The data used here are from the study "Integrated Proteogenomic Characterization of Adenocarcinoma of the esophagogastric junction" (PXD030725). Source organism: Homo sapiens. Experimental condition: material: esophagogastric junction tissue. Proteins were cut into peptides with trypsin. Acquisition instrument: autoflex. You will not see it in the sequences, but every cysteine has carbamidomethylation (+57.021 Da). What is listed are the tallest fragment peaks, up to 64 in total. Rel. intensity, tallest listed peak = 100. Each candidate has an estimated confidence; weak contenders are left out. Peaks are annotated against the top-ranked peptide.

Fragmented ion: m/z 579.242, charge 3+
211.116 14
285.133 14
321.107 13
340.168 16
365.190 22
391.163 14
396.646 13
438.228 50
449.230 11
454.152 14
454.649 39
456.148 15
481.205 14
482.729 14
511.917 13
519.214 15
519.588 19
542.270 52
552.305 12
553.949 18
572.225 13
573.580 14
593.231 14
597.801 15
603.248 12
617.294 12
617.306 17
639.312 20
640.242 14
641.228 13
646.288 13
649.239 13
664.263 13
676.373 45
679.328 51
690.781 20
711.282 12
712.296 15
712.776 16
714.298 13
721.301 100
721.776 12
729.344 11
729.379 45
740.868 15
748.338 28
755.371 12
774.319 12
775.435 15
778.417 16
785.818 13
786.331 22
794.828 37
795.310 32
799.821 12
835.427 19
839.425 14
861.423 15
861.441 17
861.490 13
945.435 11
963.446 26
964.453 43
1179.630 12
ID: no reliable match
Precursor neutral mass: 1734.704 Da